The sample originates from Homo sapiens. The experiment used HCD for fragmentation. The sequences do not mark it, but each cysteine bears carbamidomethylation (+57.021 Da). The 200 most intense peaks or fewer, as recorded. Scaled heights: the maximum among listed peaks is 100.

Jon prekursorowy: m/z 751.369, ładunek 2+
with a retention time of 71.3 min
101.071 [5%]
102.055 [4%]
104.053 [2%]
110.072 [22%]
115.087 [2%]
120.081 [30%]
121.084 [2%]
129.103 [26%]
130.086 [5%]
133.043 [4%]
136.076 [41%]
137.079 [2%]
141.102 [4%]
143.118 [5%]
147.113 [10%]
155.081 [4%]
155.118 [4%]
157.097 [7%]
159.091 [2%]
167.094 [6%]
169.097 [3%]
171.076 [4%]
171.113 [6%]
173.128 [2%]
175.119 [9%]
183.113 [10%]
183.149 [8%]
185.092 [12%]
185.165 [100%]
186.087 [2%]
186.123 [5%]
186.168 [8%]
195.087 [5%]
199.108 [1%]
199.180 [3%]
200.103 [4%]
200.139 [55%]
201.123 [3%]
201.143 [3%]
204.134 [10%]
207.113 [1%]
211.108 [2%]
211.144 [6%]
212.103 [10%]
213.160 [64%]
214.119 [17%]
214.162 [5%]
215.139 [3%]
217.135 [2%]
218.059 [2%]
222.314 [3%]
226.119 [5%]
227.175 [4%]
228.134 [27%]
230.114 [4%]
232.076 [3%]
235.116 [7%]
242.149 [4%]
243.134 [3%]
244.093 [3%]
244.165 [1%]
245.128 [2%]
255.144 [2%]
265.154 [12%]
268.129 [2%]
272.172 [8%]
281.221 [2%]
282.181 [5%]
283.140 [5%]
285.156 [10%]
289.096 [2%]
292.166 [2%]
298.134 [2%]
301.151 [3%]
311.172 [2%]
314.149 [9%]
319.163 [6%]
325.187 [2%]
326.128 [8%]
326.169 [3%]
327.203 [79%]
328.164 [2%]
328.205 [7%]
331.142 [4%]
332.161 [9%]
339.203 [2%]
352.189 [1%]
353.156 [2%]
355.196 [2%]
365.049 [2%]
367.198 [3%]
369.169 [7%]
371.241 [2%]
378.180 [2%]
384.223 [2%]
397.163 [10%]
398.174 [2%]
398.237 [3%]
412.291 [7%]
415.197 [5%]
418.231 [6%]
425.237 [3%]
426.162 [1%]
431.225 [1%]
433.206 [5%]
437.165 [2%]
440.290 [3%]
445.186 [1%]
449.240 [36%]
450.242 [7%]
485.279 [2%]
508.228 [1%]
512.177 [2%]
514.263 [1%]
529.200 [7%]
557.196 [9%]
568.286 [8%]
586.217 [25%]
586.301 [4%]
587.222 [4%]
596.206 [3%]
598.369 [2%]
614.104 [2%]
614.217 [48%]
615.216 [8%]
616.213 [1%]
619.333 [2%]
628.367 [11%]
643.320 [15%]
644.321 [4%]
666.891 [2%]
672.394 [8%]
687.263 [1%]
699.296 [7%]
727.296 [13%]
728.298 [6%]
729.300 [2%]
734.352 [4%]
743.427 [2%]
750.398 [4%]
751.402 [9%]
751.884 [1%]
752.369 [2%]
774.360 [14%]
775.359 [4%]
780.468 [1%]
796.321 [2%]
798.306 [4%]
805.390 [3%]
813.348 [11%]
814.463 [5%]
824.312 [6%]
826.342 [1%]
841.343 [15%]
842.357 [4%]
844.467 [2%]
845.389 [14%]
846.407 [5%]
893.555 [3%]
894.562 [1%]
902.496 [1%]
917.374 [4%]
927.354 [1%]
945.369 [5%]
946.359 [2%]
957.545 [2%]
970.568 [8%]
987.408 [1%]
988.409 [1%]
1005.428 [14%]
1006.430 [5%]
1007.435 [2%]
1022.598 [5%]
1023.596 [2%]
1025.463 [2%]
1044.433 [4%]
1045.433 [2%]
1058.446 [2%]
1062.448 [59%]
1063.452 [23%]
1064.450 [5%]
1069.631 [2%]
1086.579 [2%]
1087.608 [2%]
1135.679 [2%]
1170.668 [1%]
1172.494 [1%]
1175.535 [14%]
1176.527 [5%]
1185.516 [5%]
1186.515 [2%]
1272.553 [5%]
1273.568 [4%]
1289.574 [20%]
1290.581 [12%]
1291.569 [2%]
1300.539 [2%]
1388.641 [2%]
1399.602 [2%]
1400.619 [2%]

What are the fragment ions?
104.053  imm M
110.072  imm H
120.081  imm F
121.084  imm F isotope
133.043  imm C(cam)
143.118  internal LG-CO
157.097  internal PS-CO
167.094  internal GH-CO
171.113  internal LG
185.092  internal PS
185.165  a2
186.123  internal VN-CO
186.168  a2 isotope
195.087  internal GH
200.139  internal NL-CO
201.143  internal NL-CO isotope
213.160  b2
214.119  internal VN
214.162  b2 isotope
218.059  internal GC
228.134  internal NL
232.076  internal CA
265.154  y2
285.156  internal NLG
289.096  internal GCA
314.149  internal PSF-H2O
326.128  internal MGH
327.203  b3
328.205  b3 isotope
331.142  internal LGC
332.161  internal PSF
352.189  y3
384.223  internal VNLG
397.163  internal AMGH
412.291  a4
431.225  y4-H2O
440.290  b4
445.186  internal NLGC
449.240  y4
450.242  y4 isotope
568.286  y5-H2O
586.301  y5
643.320  y6
644.321  y6 isotope
774.360  y7
775.359  y7 isotope
987.408  y9-H2O
988.409  y9-H2O isotope
1005.428  y9
1006.430  y9 isotope
1007.435  y9 2nd isotope
1044.433  y10-H2O
1045.433  y10-H2O isotope
1062.448  y10
1063.452  y10 isotope
1064.450  y10 2nd isotope
1175.535  y11
1272.553  y12-NH3
1289.574  y12
1290.581  y12 isotope
1388.641  y13

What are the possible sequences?
  LVNLGCAMGHPSFV | 99%

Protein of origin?
Adenosylhomocysteinase (AHCY, P23526), residues 344 to 357.

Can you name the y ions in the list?
y2, y3, y4, y5, y6, y7, y9, y10, y11, y12 and y13.